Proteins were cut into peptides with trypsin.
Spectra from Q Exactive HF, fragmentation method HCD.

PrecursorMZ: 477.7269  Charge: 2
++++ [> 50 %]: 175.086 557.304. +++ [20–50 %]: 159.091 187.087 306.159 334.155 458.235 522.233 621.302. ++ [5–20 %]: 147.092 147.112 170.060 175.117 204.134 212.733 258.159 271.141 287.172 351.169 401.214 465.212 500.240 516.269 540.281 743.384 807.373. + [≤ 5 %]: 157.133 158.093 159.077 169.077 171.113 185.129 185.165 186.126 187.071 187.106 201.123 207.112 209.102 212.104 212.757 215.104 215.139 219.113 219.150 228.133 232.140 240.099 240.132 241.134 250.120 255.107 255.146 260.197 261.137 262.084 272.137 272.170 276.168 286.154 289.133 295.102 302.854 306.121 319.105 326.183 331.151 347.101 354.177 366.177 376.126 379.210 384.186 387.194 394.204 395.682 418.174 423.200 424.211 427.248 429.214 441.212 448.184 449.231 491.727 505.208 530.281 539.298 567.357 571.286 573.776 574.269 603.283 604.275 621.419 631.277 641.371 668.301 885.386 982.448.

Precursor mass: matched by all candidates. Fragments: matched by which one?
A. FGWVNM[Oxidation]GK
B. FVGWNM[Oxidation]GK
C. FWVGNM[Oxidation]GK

The answer is C.

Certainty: 99%
Matched peaks: 147.112 y1 | 159.091 W immonium | 187.106 y2-NH3 | 204.134 y2 | 271.141 int. VGN | 287.172 y3-CH4SO | 306.159 a2 | 319.105 int. GNM[Oxidation] | 334.155 b2 | 351.169 y3 | 376.126 int. GNM[Oxidation]G | 395.682 y7-NH3(2+) | 401.214 y4-CH4SO | 418.174 int. VGNM[Oxidation] | 448.184 y4-NH3 | 458.235 y5-CH4SO | 465.212 y4 | 505.208 y5-NH3 | 522.233 y5 | 557.304 y6-CH4SO | 604.275 y6-NH3 | 621.302 y6 | 743.384 y7-CH4SO | 807.373 y7